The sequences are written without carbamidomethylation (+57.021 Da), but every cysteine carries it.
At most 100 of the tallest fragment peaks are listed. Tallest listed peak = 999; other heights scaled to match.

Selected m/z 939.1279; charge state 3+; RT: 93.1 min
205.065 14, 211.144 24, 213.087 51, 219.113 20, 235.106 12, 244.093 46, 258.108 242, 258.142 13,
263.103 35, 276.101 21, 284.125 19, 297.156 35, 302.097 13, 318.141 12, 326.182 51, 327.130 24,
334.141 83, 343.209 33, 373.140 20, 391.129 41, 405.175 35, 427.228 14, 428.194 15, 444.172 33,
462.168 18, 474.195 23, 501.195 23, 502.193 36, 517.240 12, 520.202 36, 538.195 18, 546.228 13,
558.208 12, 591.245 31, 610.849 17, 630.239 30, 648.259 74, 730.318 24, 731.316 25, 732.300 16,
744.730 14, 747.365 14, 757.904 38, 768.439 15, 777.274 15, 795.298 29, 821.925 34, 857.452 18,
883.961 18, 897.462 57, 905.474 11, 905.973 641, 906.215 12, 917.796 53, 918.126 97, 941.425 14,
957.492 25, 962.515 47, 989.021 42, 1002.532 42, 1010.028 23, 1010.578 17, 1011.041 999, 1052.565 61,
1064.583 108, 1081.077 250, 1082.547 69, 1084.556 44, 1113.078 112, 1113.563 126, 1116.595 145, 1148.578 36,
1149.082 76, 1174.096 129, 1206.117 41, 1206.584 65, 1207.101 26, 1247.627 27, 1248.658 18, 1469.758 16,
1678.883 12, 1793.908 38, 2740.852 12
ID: DAAFDAGM(+15.99)PIPAQMYRPGAAGPVATPAR (confidence 99%)
Elemental formula: C123H191N35O37S2 | Matched intensity: 81% | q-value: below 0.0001 | Order taken from the database: D1-A3, M14-Y15, P17-A20, G21-T25, P26-R28
Marked peaks:
343.209: y3
768.439: y8
1064.583: y12
610.849: y13^2
757.904: y15^2
821.925: y16^2
857.452: y17^2
905.973: y18^2
962.515: y19^2
1011.041: y20^2
1084.556: y21^2
1113.078: y22^2
1148.578: y23^2
1206.117: y24^2
258.108: b3
405.175: b4
520.202: b5
591.245: b6
648.259: b7
795.298: b8
326.182: y3-NH3
427.228: y4-NH3
1793.908: y18-NH3
897.462: y18-NH3^2
1002.532: y20-NH3^2
1052.565: y21-CH4SO^2
1081.077: y22-CH4SO^2
1116.595: y23-CH4SO^2
1174.096: y24-CH4SO^2
502.193: b5-H2O
777.274: b8-H2O
917.796: p-CH4SO^3
205.065: GM(+15.99) internal
211.144: PI internal
219.113: AF internal
235.106: FD-CO internal
244.093: DAG internal
263.103: FD internal
276.101: AGM(+15.99) internal
297.156: PAQ internal
334.141: AFD internal
391.129: DAGM(+15.99) internal
428.194: PAQM internal
747.365: PAQMYR internal
918.126: p-CH4SO^3 M+1
1149.082: y23^2 M+1

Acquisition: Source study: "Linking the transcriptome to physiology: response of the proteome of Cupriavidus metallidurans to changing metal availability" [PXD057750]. Organism: Cupriavidus metallidurans CH34. The sample: medium: Tris-buffered mineral salt medium with sodium gluconate. Cleavage enzyme: trypsin. Acquired on Orbitrap Exploris 480 with HCD.